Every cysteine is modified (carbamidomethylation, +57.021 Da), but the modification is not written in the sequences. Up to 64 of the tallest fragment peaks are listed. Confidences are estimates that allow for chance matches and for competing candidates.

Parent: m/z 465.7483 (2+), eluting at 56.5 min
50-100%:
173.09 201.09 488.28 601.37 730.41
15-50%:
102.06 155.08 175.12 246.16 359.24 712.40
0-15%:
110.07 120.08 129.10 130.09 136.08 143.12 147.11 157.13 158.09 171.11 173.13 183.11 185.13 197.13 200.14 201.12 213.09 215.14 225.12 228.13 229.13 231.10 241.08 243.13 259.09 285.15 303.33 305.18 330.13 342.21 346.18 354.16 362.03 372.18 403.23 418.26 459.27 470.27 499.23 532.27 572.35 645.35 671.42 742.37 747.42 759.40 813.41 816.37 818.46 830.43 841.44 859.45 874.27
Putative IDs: {"AEELEIAR": "99%"}
Chemical formula: C39H67N11O15 | Monoisotopic mass: 929.4818 Da | Explained intensity: 73%
Explained peaks:
  102.06 imm. E
  157.13 internal IA-CO
  158.09 y1-NH3
  173.09 a2
  175.12 y1
  185.13 internal IA
  201.09 b2
  215.14 internal EL-CO
  225.12 internal EL-H2O
  229.13 y2-NH3
  231.10 internal EE-CO
  241.08 internal EE-H2O
  243.13 internal EL
  246.16 y2
  259.09 internal EE
  330.13 b3
  342.21 y3-NH3
  354.16 internal EEL-H2O
  359.24 y3
  372.18 internal EEL
  470.27 y4-H2O
  488.28 y4
  601.37 y5
  712.40 y6-H2O
  730.41 y6
  841.44 y7-H2O
  859.45 y7

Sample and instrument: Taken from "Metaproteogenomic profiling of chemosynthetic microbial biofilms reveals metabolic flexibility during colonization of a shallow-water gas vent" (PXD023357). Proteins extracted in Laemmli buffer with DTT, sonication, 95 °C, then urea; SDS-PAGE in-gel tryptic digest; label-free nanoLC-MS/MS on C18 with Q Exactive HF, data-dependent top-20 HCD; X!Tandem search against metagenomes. Conditions of this sample: organism: microbial mat metagenome (Epsilon- and Gammaproteobacteria); material: filamentous microbial biofilm; setting: shallow-water marine gas vent, about 3 m depth; extract: total protein, Laemmli buffer and urea, in-gel trypsin digest; method: label-free nanoLC-MS/MS, C18, Q Exactive HF, data-dependent acquisition. The digesting enzyme was trypsin.